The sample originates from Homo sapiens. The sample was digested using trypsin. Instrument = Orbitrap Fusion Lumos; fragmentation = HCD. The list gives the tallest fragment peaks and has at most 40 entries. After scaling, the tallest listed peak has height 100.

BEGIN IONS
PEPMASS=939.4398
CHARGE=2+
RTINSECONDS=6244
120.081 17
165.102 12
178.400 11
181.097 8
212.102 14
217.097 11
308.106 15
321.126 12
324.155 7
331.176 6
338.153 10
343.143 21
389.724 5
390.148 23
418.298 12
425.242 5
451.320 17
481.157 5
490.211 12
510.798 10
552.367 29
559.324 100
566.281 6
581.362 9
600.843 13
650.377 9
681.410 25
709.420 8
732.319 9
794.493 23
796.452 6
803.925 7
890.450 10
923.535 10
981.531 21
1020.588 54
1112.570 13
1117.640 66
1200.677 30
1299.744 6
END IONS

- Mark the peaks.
  451.320: y1 +K(+304.21), 552.367: y2 +T, 681.410: y3 +E, 794.493: y4 +L, 923.535: y5 +E, 1020.588: y6 +P, 510.798: y6++, 1117.640: y7 +P, 559.324: y7++, 321.126: b2 +(+42.01)-MF, 481.157: b3 +C(+57.02), 1200.677: y8-H3PO4, 600.843: y8-H3PO4++, 1299.744: y9-H3PO4, 650.377: y9-H3PO4++, 803.925: y11-H3PO4++, 890.450: parent-H3PO4++, 308.106: FC(+57.02) internal, 324.155: PPE internal, 566.281: PPELE internal, 120.081: Imm-F

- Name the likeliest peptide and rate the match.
  #1 (+42.01)-MFC(+57.02)VT(+79.97)PPELETK(+304.21) (prob. 99%)

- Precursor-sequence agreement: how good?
  The theoretical m/z is 939.4411, which gives an error of -1.4 ppm.